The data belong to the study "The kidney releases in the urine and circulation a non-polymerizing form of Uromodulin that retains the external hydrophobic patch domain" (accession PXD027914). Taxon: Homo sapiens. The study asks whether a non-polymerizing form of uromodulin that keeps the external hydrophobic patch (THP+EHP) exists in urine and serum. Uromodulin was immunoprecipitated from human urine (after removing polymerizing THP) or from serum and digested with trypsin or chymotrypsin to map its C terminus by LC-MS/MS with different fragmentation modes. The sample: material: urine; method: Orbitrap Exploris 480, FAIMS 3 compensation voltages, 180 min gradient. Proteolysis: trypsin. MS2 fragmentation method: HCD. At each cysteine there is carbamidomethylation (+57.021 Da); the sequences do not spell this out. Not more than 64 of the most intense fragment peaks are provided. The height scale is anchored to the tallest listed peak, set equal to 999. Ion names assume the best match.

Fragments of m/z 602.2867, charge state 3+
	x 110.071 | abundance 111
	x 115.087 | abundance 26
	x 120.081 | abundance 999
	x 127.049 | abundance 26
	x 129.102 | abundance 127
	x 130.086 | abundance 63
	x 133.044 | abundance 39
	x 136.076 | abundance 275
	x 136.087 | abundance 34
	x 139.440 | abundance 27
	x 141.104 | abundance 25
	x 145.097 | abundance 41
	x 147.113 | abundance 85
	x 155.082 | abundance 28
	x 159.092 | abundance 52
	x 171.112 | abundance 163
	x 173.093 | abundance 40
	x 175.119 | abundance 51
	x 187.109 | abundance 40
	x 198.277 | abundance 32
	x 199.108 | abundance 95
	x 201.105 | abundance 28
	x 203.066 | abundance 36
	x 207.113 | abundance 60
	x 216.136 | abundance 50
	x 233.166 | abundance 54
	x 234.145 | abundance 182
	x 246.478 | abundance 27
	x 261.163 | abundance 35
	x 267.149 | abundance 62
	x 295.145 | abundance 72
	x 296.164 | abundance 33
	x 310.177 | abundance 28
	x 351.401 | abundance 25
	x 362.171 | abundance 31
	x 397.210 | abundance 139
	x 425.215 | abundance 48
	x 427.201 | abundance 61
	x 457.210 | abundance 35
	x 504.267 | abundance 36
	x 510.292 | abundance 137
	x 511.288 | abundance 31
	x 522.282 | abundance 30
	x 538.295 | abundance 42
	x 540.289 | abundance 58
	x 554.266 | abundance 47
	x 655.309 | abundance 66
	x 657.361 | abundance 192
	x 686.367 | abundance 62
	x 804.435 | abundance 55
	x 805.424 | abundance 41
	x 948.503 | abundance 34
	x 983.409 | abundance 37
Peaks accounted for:
| m/z | ion |
|---|---|
| 147.113 | y1 +K |
| 234.145 | y2 +S |
| 397.210 | y3 +Y |
| 510.292 | y4 +L |
| 657.361 | y5 +F |
| 804.435 | y6 +F |
| 199.108 | b2 +TP |
| 296.164 | b3 +P |
| 427.201 | b4 +M |
| 540.289 | b5 +L |
| 655.309 | b6 +D |
| 129.102 | y1-H2O |
| 130.086 | y1-NH3 |
| 216.136 | y2-H2O |
| 522.282 | b5-H2O |
| 983.409 | b10-H2O |
| 171.112 | a2 |
| 203.066 | internal-DS |
| 267.149 | internal-FF-CO |
| 295.145 | internal-FF |
| 457.210 | internal-PMLD |
| 554.266 | internal-PPMLD |
| 120.081 | F immonium |
| 136.076 | Y immonium |
Candidate peptides:
1) TPPMLDSDGSFFLYSK | 0.99
Mods: none
Elemental formula: C83H121N17O26S
Calculated monoisotopic mass: 1803.8389 Da
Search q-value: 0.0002
Measured neutral mass: 1803.838 Da
Termini: one end was not made by the enzyme
Order taken from the database: T1-P2, S7-S10